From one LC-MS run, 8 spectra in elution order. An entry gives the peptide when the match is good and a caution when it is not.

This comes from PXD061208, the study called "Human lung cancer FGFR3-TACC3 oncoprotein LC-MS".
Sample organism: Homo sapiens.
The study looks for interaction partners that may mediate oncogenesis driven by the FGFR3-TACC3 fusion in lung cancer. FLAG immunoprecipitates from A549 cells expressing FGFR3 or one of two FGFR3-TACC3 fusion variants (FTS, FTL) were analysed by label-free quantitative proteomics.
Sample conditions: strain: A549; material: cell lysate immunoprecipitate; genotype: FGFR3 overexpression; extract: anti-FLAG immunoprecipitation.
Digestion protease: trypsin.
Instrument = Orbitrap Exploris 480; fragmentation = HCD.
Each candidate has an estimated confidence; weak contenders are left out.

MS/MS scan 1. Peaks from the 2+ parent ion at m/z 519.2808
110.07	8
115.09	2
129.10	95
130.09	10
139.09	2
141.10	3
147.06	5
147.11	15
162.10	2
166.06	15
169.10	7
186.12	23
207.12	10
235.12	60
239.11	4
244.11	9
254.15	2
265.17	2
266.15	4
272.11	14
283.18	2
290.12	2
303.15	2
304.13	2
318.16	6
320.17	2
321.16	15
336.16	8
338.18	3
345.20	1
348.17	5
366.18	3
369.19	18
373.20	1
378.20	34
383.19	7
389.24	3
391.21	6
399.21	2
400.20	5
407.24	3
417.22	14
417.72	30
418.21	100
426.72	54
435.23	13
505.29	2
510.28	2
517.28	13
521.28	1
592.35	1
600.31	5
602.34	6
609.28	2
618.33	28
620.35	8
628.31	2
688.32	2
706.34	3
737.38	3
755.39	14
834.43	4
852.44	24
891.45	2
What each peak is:
110.07	H immonium
129.10	y1-H2O
130.09	y1-NH3
147.11	y1
169.10	b2-NH3
186.12	b2
207.12	int PH-CO
235.12	int PH
239.11	int HT
244.11	int PC[+71.0371]-CO
265.17	b3-H2O
266.15	b3-NH3
272.11	int PC[+71.0371]
283.18	b3
303.15	y2-H2O
304.13	y2-NH3
318.16	int PHT-H2O
320.17	int HTV-H2O
321.16	y2
336.16	int PHT
338.18	int HTV
369.19	y6-H2O++
378.20	y6++
400.20	y3-H2O
417.72	y7-H2O++
418.21	y3
426.72	y7++
435.23	int PHTV
510.28	prec-H2O++
517.28	y4
521.28	b5
600.31	y5-H2O
602.34	b6-H2O
618.33	y5
620.35	b6
737.38	y6-H2O
755.39	y6
834.43	y7-H2O
852.44	y7
891.45	b8
Possible sequences:
- GKPHTVPC[+71.0371]K, probable

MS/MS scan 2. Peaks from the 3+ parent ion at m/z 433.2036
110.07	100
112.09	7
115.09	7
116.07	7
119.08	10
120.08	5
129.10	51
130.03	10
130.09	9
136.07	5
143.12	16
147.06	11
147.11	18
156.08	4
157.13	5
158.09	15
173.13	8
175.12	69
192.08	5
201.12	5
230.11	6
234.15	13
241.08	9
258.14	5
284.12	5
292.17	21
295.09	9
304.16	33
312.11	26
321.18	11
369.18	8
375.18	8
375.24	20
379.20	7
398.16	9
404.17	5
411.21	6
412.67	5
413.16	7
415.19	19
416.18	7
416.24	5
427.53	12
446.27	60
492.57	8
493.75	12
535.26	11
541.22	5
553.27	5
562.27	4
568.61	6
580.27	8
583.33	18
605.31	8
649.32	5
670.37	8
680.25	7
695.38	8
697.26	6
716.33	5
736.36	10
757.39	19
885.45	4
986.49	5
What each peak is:
110.07	H immonium
112.09	R-NH3 immonium
147.06	a1
158.09	y1-NH3
173.13	int SL-CO
175.12	y1
201.12	int SL
230.11	int TQ
284.12	a2
292.17	y5++
312.11	b2
375.24	y3
379.20	y7++
413.16	b3
427.53	prec-NH3+++
446.27	y4
493.75	y9++
541.22	b4
553.27	y10-H2O++
562.27	y10++
583.33	y5
670.37	y6
697.26	b6-H2O
757.39	y7
885.45	y8
986.49	y9
Possible sequences:
- C[+71.0371]HTQSSHASLR, probable

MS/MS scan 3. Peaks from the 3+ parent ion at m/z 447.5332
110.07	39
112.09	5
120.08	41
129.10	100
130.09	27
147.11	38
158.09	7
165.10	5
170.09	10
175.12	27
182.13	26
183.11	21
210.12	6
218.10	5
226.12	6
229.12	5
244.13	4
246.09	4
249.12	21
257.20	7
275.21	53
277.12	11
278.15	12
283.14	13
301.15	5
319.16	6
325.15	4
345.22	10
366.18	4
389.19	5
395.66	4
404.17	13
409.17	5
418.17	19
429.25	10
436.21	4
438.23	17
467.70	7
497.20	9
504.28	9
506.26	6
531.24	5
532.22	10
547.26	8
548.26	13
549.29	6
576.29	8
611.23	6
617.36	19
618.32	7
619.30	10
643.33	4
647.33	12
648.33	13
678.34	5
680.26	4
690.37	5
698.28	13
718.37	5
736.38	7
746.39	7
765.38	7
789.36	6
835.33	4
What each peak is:
110.07	H immonium
129.10	y1-H2O
130.09	y1-NH3
147.11	y1
210.12	b2-H2O
278.15	y2
325.15	b3-H2O
366.18	int HVE
389.19	y3-H2O
409.17	b8-H2O++
418.17	b8++
467.70	b9++
497.20	b5-H2O
506.26	y4
532.22	b10++
611.23	b6-H2O
643.33	y5
680.26	b7-H2O
698.28	b7
835.33	b8
Possible sequences:
- QVDGDNS[-18.0106]HVEMK, uncertain
- QVDGD[-18.0106]NSHVEMK, outside chance
- QVD[-18.0106]GDNSHVEMK, outside chance

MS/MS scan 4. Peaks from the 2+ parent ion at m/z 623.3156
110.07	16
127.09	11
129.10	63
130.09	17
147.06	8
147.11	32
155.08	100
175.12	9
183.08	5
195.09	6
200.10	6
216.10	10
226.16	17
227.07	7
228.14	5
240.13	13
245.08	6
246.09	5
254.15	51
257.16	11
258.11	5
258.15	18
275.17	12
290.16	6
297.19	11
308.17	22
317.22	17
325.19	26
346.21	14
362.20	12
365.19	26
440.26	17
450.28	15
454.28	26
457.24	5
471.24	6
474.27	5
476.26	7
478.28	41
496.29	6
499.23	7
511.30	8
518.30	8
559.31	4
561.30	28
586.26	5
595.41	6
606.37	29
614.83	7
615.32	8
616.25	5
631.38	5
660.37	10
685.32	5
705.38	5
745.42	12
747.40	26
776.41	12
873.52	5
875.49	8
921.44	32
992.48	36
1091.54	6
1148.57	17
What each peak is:
127.09	a2
129.10	y1-H2O
130.09	y1-NH3
147.11	y1
155.08	b2
200.10	int QA
216.10	int SQ
226.16	a3
228.14	int GVA
246.09	int AC[+71.0371]
254.15	b3
257.16	y2-H2O
258.15	y2-NH3
275.17	y2
297.19	a4
325.19	b4
346.21	y3
457.24	y4-NH3
471.24	a5
474.27	y4
499.23	b5
561.30	y5
586.26	b6
660.37	y6
685.32	b7
747.40	y7
921.44	y8
992.48	y9
1091.54	y10
1148.57	y11
Possible sequences:
- PGVAC[+71.0371]SVSQAQK, probable

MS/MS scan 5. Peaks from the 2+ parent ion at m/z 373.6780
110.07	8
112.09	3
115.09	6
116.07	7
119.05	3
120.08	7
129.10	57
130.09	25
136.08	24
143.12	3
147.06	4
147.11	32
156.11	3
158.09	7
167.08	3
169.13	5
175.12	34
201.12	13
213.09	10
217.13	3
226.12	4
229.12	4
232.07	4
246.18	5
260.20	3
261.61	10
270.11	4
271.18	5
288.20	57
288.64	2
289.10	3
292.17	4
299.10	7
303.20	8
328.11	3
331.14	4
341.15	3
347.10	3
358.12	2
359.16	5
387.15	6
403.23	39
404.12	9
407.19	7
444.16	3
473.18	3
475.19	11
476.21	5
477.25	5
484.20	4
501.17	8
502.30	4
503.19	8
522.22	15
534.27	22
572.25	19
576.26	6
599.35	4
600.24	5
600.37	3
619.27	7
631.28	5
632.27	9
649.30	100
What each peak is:
129.10	y1-H2O
130.09	y1-NH3
147.11	y1
213.09	b2
246.18	y2
270.11	b3
289.10	int GC[+71.0371]G
303.20	y3
331.14	int C[+71.0371]GV
347.10	int DGC[+71.0371]
404.12	int DGC[+71.0371]G
444.16	b4
473.18	a5
477.25	y4
501.17	b5
534.27	y5
572.25	a6
600.24	b6
631.28	y6-H2O
632.27	y6-NH3
649.30	y6
Possible sequences:
- PDGC[+71.0371]GVK, probable

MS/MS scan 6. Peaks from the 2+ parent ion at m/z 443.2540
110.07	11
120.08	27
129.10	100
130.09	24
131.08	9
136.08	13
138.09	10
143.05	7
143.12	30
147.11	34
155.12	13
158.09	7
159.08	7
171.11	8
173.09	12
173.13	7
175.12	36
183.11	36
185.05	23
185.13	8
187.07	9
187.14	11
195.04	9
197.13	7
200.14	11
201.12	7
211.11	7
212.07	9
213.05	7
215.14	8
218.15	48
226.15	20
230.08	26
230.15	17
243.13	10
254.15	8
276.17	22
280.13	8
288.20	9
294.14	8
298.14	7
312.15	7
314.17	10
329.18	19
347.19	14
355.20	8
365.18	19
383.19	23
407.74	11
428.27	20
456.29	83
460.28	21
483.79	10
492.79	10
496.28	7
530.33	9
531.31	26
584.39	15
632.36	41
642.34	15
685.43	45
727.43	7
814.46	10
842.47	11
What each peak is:
129.10	y1-H2O
130.09	y1-NH3
147.11	y1
200.14	y2-H2O
201.12	y2-NH3
218.15	y2
226.15	a3
254.15	b3
314.17	int ALE
329.18	y3-H2O
347.19	y3
355.20	b4
407.74	y8++
460.28	y4
531.31	y5
632.36	y6
727.43	y7-H2O
814.46	y8
Possible sequences:
- AS[-18.0106]ITALEAK, uncertain
- ASIT[-18.0106]ALEAK, outside chance

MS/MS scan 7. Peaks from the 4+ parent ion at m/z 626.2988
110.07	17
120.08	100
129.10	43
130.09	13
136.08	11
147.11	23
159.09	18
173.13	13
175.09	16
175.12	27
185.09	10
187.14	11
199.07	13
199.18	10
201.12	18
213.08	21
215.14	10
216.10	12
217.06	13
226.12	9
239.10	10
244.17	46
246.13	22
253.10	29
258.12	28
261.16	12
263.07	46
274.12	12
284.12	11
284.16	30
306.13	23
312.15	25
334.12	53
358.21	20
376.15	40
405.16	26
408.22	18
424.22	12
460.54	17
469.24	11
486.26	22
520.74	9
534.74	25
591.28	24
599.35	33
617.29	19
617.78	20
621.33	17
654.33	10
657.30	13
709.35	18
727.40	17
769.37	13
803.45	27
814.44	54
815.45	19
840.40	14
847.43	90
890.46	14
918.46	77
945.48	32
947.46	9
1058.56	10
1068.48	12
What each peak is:
110.07	H immonium
120.08	F immonium
129.10	y1-H2O
130.09	y1-NH3
147.11	y1
199.07	b2-CH4SO
244.17	y2
263.07	b2
284.12	int PDA
312.15	b3-CH4SO
358.21	y3
376.15	b3
469.24	y4-NH3
486.26	y4
599.35	y5
654.33	y11-NH3++
709.35	y18+++
727.40	y6
814.44	y7
945.48	y8
1058.56	y9
Possible sequences:
- M[+15.9949]DLPDAQDKFHELMSQLQNPK isolated at M+1, secure
Formula: C107H169N29O36S2 | Calculated monoisotopic mass: 2500.1726 Da | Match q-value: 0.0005

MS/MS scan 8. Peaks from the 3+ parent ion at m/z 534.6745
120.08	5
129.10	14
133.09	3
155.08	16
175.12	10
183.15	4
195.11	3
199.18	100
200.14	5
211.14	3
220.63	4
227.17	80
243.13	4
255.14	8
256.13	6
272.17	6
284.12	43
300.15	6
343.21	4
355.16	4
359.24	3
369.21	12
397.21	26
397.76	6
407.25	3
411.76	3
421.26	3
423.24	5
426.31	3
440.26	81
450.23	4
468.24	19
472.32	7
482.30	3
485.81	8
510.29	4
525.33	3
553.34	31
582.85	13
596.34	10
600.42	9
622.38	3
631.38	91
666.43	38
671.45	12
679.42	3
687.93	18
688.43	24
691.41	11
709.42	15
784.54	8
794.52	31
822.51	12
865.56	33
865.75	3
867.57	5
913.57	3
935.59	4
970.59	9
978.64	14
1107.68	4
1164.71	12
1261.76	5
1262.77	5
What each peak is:
175.12	y1
255.14	y2-NH3
272.17	y2
359.24	b7++
421.26	y11+++
482.30	y4-NH3
582.85	y10++
622.38	y11-H2O++
631.38	y11++
1164.71	y10
1261.76	y11
1262.77	y11 13C
Possible sequences:
- KLPPLPAVERVKPR isolated at M+2, uncertain